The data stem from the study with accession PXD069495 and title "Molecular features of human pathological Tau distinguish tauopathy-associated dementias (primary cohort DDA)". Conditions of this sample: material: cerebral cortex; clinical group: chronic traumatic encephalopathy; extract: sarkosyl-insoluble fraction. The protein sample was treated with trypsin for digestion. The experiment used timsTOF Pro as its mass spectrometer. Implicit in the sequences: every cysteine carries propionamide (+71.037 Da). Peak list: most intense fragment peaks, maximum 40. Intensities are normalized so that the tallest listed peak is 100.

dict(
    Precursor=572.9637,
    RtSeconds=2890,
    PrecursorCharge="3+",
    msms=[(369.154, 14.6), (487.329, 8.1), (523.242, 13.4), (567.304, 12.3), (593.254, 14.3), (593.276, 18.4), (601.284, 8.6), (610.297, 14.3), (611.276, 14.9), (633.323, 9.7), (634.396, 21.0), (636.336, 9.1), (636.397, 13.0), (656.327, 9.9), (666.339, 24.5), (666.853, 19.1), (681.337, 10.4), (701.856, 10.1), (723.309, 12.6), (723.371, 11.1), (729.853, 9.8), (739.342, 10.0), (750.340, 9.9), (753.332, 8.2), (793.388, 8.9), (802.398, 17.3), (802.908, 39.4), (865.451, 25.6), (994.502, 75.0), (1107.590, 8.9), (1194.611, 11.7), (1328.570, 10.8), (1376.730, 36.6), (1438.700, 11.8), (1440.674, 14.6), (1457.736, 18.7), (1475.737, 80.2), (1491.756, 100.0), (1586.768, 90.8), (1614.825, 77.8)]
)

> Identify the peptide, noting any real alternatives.
IQSGHSLEGCFQVIK (confidence 99%)

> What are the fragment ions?
369.154 is internal SGHS, 487.329 is y4, 593.276 is b6-NH3, 610.297 is b6, 634.396 is y5, 666.339 is y11++, 723.371 is b7, 729.853 is y13-NH3++, 793.388 is y14-H2O++, 802.398 is y14++, 865.451 is y7, 994.502 is y8, 1107.590 is y9, 1194.611 is y10, 1440.674 is b13-NH3, 1457.736 is y13-H2O, 1475.737 is y13, 1586.768 is y14-NH3